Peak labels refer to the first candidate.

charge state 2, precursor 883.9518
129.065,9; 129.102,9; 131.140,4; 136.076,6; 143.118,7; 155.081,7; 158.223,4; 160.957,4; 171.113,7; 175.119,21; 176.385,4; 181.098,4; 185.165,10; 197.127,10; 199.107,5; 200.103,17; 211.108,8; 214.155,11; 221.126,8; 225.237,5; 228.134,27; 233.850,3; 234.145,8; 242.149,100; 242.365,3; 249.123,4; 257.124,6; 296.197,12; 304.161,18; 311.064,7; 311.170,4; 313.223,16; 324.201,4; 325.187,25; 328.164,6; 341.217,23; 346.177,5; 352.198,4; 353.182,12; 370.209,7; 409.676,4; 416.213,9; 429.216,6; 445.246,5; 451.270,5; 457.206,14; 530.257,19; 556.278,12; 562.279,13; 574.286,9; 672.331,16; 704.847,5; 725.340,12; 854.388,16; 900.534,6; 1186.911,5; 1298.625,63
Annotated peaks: {"234.145": "y2 +SK", "562.279": "y5 +EQA", "725.340": "y6 +Y", "854.388": "y7 +E", "1298.625": "y11", "129.065": "b2 +AG", "242.149": "b3 +I", "341.217": "b4 +V", "129.102": "y1-H2O", "416.213": "y4-NH3", "704.847": "y12-H2O++", "451.270": "b5-H2O", "214.155": "a3", "313.223": "a4", "143.118": "int(GI-CO)", "171.113": "int(GI)", "181.098": "int(PT-H2O)", "199.107": "int(PT)", "200.103": "int(QA)", "221.126": "int(TF-CO)", "228.134": "int(VQ)", "249.123": "int(TF)", "325.187": "int(VQP)", "328.164": "int(PTF-H2O)", "346.177": "int(PTF)", "445.246": "int(PTFV)", "574.286": "int(PTFVE)", "136.076": "Y immonium"}
Proposed sequence: AGIVQPTFVEYEQASK
How sure: 99%
Chemical formula: C80H123N19O26
Calculated mass: 1765.8887 Da
Share of listed intensity explained: 64%
Backbone bonds with an ion: 8 of 15
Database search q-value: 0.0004
Taxon: Priestia megaterium
Neutral mass: 1765.889 Da
Order not fixed by the main ion series: A1-G2, P6-V9, E12-A14, S15-K16

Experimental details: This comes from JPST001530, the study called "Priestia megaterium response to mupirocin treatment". This sample is of Priestia megaterium NBRC 15308 = ATCC 14581 origin. Experimental condition: strain: NBRC 15308 (ATCC 14581). Proteolytic enzyme: trypsin. Acquisition was done on Q Exactive.